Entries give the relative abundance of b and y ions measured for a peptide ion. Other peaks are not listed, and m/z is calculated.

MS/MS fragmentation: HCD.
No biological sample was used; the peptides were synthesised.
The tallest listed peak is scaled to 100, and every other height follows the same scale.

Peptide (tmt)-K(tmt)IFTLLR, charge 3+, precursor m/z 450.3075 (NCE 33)
```text
175.119|76 <y1>
288.203|3 <y2>
294.218|25 <b1^2>
350.760|17 <b2^2>
401.287|5 <y3>
424.294|23 <b3^2>
474.818|84 <b4^2>
502.335|11 <y4>
531.360|100 <b5^2>
587.902|37 <b6^2>
649.403|12 <y5>
762.487|11 <y6>
948.628|2 <b4>
```

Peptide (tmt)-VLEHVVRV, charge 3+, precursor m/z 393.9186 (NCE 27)
```text
236.666|1 <y4^2>
274.187|15 <y2>
305.195|40 <y5^2>
329.239|19 <b1>
354.716|80 <b4^2>
369.716|3 <y6^2>
373.256|83 <y3>
404.250|9 <b5^2>
426.259|3 <y7^2>
442.323|36 <b2>
453.784|2 <b6^2>
472.324|87 <y4>
571.365|100 <b3>
609.383|15 <y5>
708.424|8 <b4>
738.426|2 <y6>
851.510|1 <y7>
```

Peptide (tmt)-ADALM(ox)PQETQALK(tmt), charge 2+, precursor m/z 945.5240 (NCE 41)
```text
301.207|15 <b1>
376.276|43 <y1>
416.234|100 <b2>
487.271|74 <b3>
489.360|23 <y2>
560.397|21 <y3>
600.355|61 <b4>
688.456|10 <y4>
747.391|8 <b5>
789.503|12 <y5>
918.546|7 <y6>
1046.604|2 <y7>
1143.657|14 <y8>
```

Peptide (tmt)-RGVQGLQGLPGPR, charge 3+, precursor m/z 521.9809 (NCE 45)
```text
175.119|41 <y1>
193.639|10 <b1^2>
213.627|15 <y4^2>
222.150|11 <b2^2>
271.684|4 <b3^2>
272.172|11 <y2>
329.193|25 <y3>
335.714|21 <b4^2>
364.224|48 <b5^2>
386.271|10 <b1>
420.766|23 <b6^2>
426.246|100 <y4>
443.293|4 <b2>
484.796|53 <b7^2>
513.306|47 <b8^2>
539.330|8 <y5>
542.361|17 <b3>
561.325|2 <y11^2>
569.848|4 <b9^2>
596.352|47 <y6>
670.420|8 <b4>
695.412|2 <b12^2>
724.410|30 <y7>
727.441|29 <b5>
837.494|6 <y8>
840.525|16 <b6>
894.516|15 <y9>
968.584|5 <b7>
1022.574|3 <y10>
1025.605|17 <b8>
1121.643|3 <y11>
1178.664|4 <y12>
```

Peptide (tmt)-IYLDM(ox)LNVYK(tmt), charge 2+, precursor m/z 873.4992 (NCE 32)
```text
343.254|96 <b1>
376.276|58 <y1>
506.318|55 <b2>
539.339|69 <y2>
619.402|36 <b3>
638.407|22 <y3>
734.429|100 <b4>
752.450|39 <y4>
865.534|27 <y5>
881.464|11 <b5>
994.548|9 <b6>
1012.570|18 <y6>
1108.591|12 <b7>
1127.597|10 <y7>
1207.659|12 <b8>
1240.681|8 <y8>
1403.744|17 <y9>
```

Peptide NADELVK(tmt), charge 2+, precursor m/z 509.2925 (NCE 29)
```text
186.087|46 <b2>
301.114|19 <b3>
376.276|87 <y1>
430.157|25 <b4>
475.344|100 <y2>
543.241|7 <b5>
588.428|54 <y3>
717.471|29 <y4>
832.498|42 <y5>
```

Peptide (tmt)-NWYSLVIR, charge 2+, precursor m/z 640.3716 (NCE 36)
```text
175.119|100 <y1>
288.203|8 <y2>
344.213|41 <b1>
387.271|6 <y3>
500.355|6 <y4>
530.292|23 <b2>
587.388|16 <y5>
693.356|23 <b3>
750.451|24 <y6>
780.388|58 <b4>
893.472|76 <b5>
936.530|34 <y7>
992.540|53 <b6>
```

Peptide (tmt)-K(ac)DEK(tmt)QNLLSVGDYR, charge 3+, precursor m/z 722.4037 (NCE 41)
```text
175.119|17 <y1>
338.182|100 <y2>
400.276|6 <b1>
501.305|4 <b4^2>
510.231|2 <y4>
515.303|12 <b2>
565.335|4 <b5^2>
609.299|1 <y5>
622.356|20 <b6^2>
644.345|3 <b3>
678.898|8 <b7^2>
696.331|4 <y6>
735.440|4 <b8^2>
761.433|1 <y11^2>
778.956|2 <b9^2>
809.415|3 <y7>
825.954|1 <y12^2>
914.514|2 <b12^2>
922.499|1 <y8>
1036.542|1 <y9>
```

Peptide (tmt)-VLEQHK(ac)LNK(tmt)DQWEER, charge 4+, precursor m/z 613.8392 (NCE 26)
```text
175.119|12 <y1>
304.162|24 <y2>
418.745|21 <b5^2>
503.798|58 <b6^2>
530.996|4 <b9^3>
560.340|20 <b7^2>
569.338|34 <b10^3>
571.365|42 <b3>
585.311|46 <y11^3>
610.317|8 <y7^2>
612.024|9 <b11^3>
627.997|38 <y12^3>
667.339|35 <y8^2>
699.424|29 <b4>
717.065|50 <b13^3>
723.881|100 <y9^2>
747.342|15 <y5>
760.079|17 <b14^3>
808.933|64 <y10^2>
853.504|11 <b10^2>
877.463|18 <y11^2>
```